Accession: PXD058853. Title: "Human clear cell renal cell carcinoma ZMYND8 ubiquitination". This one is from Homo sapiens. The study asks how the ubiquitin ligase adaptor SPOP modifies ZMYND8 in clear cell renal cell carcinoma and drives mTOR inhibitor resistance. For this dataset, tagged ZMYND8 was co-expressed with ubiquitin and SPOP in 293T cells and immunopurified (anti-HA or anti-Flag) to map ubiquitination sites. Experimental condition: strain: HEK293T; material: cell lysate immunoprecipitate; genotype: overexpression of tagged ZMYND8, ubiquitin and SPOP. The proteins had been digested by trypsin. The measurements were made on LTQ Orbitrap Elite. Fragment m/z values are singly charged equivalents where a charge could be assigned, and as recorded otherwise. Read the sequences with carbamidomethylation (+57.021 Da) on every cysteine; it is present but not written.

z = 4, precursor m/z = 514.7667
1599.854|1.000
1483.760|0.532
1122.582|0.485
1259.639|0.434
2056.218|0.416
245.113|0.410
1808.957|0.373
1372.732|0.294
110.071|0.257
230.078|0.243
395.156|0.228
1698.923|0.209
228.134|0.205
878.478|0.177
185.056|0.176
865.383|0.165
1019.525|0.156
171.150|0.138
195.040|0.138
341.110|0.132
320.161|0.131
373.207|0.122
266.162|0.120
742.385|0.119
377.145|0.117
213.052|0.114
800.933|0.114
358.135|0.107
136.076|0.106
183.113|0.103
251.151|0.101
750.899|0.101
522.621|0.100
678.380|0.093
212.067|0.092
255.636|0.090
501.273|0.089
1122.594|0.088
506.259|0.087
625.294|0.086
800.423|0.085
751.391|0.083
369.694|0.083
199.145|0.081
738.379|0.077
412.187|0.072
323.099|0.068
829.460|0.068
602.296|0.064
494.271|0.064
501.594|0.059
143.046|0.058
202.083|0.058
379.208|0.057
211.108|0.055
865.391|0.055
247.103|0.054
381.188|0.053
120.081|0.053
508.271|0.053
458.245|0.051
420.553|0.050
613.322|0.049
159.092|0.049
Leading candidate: DNQVVQLHPSTVLDHKPE (0.99)
Chemical formula: C89H142N26O30 | Intensity explained: 66% | Bond coverage: 12 of 17 | Organism: Homo sapiens | Neutral mass: 2055.038 Da | Stretches of unproven order: D1-N2, P9-V12, P17-E18
Assigned peaks: 245.113 (y2); 373.207 (y3); 255.636 (y4^2+); 625.294 (y5); 738.379 (y6); 369.694 (y6^2+); 1122.582 (y10); 1259.639 (y11); 420.553 (y11^3+); 1372.732 (y12); 458.245 (y12^3+); 750.899 (y13^2+); 1599.854 (y14); 800.423 (y14^2+); 1698.923 (y15); 230.078 (b2); 358.135 (b3); 1483.760 (y13-NH3); 742.385 (y13-NH3^2+); 1808.957 (y16-H2O); 212.067 (b2-H2O); 213.052 (b2-NH3); 341.110 (b3-NH3); 202.083 (a2); 171.150 (VV-CO internal); 199.145 (VV internal); 228.134 (QV internal); 251.151 (LH internal); 266.162 (HK internal); 379.208 (QLH internal); 381.188 (DHK internal); 494.271 (LDHK internal); 613.322 (PSTVLD internal); 110.071 (imm. H)